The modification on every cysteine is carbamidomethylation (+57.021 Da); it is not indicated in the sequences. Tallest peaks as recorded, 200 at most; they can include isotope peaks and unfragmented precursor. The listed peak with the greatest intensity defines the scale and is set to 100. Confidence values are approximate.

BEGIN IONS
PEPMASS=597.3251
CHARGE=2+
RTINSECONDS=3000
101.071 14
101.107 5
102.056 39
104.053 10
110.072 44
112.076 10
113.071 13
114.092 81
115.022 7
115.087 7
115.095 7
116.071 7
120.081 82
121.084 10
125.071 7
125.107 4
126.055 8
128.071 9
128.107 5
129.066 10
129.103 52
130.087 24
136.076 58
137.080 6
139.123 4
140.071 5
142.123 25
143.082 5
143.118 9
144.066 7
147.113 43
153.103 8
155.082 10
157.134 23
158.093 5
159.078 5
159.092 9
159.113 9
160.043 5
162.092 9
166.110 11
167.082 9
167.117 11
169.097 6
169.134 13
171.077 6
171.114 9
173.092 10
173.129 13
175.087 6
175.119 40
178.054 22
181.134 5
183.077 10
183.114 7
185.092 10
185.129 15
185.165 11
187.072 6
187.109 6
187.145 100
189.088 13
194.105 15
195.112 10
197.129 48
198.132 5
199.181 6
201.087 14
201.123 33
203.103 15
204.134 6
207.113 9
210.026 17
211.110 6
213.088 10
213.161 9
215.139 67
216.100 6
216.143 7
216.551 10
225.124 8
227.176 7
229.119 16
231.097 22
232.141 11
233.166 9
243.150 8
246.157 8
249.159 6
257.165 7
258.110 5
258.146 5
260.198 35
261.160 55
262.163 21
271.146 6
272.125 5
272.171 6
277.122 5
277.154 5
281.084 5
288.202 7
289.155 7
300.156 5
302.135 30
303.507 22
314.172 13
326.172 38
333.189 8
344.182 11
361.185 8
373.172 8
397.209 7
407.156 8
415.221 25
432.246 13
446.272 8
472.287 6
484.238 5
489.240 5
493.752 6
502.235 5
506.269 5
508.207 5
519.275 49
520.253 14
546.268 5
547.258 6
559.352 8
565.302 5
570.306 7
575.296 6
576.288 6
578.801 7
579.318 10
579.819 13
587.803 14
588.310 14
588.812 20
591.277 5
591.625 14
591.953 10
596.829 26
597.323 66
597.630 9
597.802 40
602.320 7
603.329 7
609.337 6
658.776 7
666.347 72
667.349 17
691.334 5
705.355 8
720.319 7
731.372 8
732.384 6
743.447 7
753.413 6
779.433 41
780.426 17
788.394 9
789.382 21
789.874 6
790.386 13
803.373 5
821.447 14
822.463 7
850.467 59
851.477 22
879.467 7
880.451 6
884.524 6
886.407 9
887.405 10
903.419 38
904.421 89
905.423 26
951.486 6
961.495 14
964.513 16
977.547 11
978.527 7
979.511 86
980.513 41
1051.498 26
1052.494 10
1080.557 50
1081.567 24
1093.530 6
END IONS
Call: no confident match
Neutral mass: 1192.636 Da

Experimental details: Sample origin: Cohnella sp. Conditions of this sample: strain: 56 VKM B-36720; genome: JAZDQE000000000; material: culture supernatant (secretome); extract: in-gel tryptic digest. Digestion protease: trypsin. The instrument in this experiment was Q Exactive HF; ions were fragmented by HCD.